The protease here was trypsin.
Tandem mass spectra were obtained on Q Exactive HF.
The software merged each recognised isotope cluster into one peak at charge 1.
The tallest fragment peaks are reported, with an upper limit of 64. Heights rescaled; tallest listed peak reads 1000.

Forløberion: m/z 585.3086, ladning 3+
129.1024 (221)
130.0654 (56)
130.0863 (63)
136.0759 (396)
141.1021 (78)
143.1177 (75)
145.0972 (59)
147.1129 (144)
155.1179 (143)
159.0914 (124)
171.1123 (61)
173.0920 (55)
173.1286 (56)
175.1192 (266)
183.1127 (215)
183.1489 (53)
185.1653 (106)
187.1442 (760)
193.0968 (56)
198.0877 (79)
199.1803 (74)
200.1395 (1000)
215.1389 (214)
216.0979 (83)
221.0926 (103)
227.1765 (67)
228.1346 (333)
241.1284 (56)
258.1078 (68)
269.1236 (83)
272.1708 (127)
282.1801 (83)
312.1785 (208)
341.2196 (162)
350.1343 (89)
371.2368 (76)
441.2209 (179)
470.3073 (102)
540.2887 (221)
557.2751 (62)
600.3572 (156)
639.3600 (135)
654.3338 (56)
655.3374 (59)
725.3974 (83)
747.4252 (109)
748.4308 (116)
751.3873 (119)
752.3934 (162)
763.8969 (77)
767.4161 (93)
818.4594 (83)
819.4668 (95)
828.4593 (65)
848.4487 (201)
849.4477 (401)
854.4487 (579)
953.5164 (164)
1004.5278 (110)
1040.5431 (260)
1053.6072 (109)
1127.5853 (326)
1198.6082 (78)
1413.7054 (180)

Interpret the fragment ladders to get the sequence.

With m/z 585.3086 and charge 3+, the precursor has a neutral mass of 1752.904 Da.

y series, C-terminal end first, starting from the mass of water plus a proton (19.018):
y1 175.1192: +156.1014 = R
y2 312.1785: +137.0593 = H
y3 441.2209: +129.0424 = E
y4 540.2887: +99.0678 = V
y5 639.3600: +99.0713 = V
y6 767.4161: +128.0561 = Q
y7 854.4487: +87.0326 = S
y8 953.5164: +99.0677 = V
y9 1040.5431: +87.0267 = S
y10 1127.5853: +87.0422 = S
y11 1198.6082: +71.0229 = A
y? 1413.7054: +215.0972 = possibly N + T, or Q + S
Interval from the last y ion to the full peptide (MH+): 340.21 = residues not identified by this step

The b ions, taken from the N-terminus, build up from a proton (1.007):
b2 228.1346: +227.1273 = possibly A + R, or L/I + N, or Q + V
b3 341.2196: +113.0850 = L/I

The steps fix [gap 227.1273]L[gap 215.0972]ASSVSQVVEHR, where a mass stands for residues that they leave open. I and L are not distinguished.

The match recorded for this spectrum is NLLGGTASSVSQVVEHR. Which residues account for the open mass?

227.1273: NL, 227.127 by calculation
215.0972: GGT, 215.091 by calculation
Peptide mass: 1752.912 Da (calculated).

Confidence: 0.99
Ion assignments: 175.1192 is y1 | 312.1785 is y2 | 441.2209 is y3 | 540.2887 is y4 | 639.3600 is y5 | 767.4161 is y6 | 854.4487 is y7 | 953.5164 is y8 | 1040.5431 is y9 | 1127.5853 is y10 | 1198.6082 is y11 | 1413.7054 is y14 | 763.8969 is y15^2 | 228.1346 is b2 | 341.2196 is b3 | 200.1395 is a2 | 143.1177 is int LG-28 | 145.0972 is int TA-28 | 171.1123 is int LG | 173.0920 is int TA | 198.0877 is int SQ-18 | 199.1803 is int LL-28 | 216.0979 is int SQ | 227.1765 is int LL